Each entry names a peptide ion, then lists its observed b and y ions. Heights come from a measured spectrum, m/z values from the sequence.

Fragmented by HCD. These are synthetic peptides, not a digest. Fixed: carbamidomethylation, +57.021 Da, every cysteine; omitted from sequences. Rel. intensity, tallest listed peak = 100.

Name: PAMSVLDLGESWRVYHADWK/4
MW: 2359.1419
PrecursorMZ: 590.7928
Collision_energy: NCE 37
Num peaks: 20
147.113 26 y1
169.097 59 b2
300.138 39 b3
333.192 100 y2
387.170 35 b4
448.219 20 y3
486.238 34 b5
519.256 21 y4
599.322 7 b6
656.315 14 y5
674.333 13 y10++
714.349 32 b7
738.855 4 y11++
767.365 49 y12++
823.907 20 y13++
881.421 22 y14++
918.447 4 y7
937.963 9 y15++
1031.013 4 y17++
1286.609 3 b12

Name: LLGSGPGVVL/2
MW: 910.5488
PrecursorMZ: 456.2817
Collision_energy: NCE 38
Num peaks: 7
132.102 60 y1
231.170 23 y2
428.250 2 b5
525.303 22 b6
582.325 59 b7
681.393 100 b8
780.461 9 b9

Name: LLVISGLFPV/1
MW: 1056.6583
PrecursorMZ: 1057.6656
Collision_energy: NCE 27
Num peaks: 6
215.139 29 y2
326.244 22 b3
439.328 27 b4
583.381 78 b6
696.465 76 b7
843.534 100 b8

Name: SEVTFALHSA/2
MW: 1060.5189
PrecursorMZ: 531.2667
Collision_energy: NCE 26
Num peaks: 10
177.087 5 y2
217.082 100 b2
314.146 24 y3
417.198 14 b4
423.229 7 y8++
427.230 10 y4
498.267 23 y5
645.336 39 y6
746.383 87 y7
845.452 56 y8

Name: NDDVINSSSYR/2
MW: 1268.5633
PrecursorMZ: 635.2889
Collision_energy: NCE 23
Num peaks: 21
175.119 3 y1
230.077 44 b2
338.182 3 y2
345.104 57 b3
413.706 1 y7++
425.214 7 y3
444.173 65 b4
463.241 1 y8++
512.246 15 y4
520.754 1 y9++
557.257 18 b5
578.267 2 y10++
599.278 23 y5
671.299 4 b6
713.321 84 y6
758.332 3 b7
826.405 100 y7
845.364 1 b8
925.474 20 y8
1040.501 27 y9
1155.528 2 y10

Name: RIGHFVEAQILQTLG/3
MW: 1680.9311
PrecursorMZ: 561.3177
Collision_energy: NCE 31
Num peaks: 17
189.123 13 y2
290.171 3 y3
306.174 4 b5++
355.708 5 b6++
420.230 6 b7++
455.748 6 b8++
519.778 100 b9++
576.320 72 b10++
632.862 22 b11++
696.891 8 b12++
710.410 4 b6
747.415 7 b13++
839.452 3 b7
910.489 6 b8
1038.548 13 b9
1151.632 8 b10
1264.716 6 b11

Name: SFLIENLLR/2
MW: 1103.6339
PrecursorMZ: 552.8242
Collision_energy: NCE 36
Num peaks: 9
175.119 18 y1
235.108 68 b2
288.203 5 y2
348.192 13 b3
401.287 3 y3
515.330 25 y4
644.373 57 y5
757.457 100 y6
870.541 46 y7

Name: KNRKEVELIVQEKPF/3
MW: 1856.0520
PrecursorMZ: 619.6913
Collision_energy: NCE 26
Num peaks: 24
166.086 32 y1
263.139 100 y2
324.671 3 y5++
328.696 2 b5++
374.205 6 y6++
378.230 7 b6++
391.234 7 y3
442.751 16 b7++
499.293 58 b8++
520.277 13 y4
555.835 89 b9++
605.369 53 b10++
648.335 21 y5
669.399 25 b11++
733.920 32 b12++
747.404 37 y6
797.967 57 b13++
860.488 15 y7
884.495 5 b7
973.572 4 y8
997.579 6 b8
1110.663 4 b9
1209.731 5 b10
1337.790 3 b11

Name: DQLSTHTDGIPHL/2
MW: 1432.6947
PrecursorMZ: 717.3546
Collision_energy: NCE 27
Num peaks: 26
132.102 6 y1
244.093 43 b2
269.161 20 y2
357.177 12 b3
366.214 100 y3
444.209 4 b4
445.230 6 y8++
495.754 4 y9++
536.319 12 y5
539.270 8 y10++
583.278 3 b11++
595.812 16 y11++
651.346 18 y6
651.807 37 b12++
659.841 12 y12++
682.315 5 b6
752.394 10 y7
783.363 5 b7
889.453 15 y8
898.390 12 b8
955.412 16 b9
990.500 13 y9
1068.496 74 b10
1077.532 21 y10
1165.548 4 b11
1190.616 11 y11

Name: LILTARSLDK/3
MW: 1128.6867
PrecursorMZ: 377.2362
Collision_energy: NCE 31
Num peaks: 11
147.113 30 y1
227.175 20 b2
262.140 14 y2
395.725 27 y7++
452.267 100 y8++
462.256 2 y4
508.809 17 y9++
618.357 2 y5
689.394 23 y6
790.442 61 y7
903.526 13 y8

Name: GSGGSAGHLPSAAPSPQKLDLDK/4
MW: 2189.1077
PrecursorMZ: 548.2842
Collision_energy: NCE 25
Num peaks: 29
145.061 23 b2
147.113 4 y1
202.082 1 b3
259.104 4 b4
262.140 1 y2
346.136 2 b5
362.672 2 b9++
375.224 3 y3
380.880 1 y10+++
478.774 4 y8++
489.600 15 y14+++
525.752 2 b13++
527.294 3 y15+++
570.817 15 y10++
572.981 1 y16+++
591.988 7 y17+++
603.335 1 y5
606.335 4 y11++
615.667 13 y18+++
641.854 3 y12++
644.678 17 y19+++
663.685 27 y20+++
682.692 100 y21+++
685.370 5 y13++
724.337 7 b9
733.896 33 y14++
790.438 4 y15++
956.541 1 y8
1140.626 3 y10

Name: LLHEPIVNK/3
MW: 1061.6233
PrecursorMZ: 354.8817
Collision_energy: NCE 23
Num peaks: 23
147.113 18 y1
180.616 2 y3++
182.621 1 b3++
227.175 2 b2
237.158 1 y4++
247.142 7 b4++
261.156 37 y2
285.684 17 y5++
295.668 19 b5++
352.211 2 b6++
360.224 85 y3
364.234 21 b3
418.735 45 y7++
458.766 1 b8++
473.308 17 y4
475.277 100 y8++
493.277 24 b4
570.361 32 y5
590.330 40 b5
699.404 19 y6
703.414 11 b6
802.482 1 b7
836.462 1 y7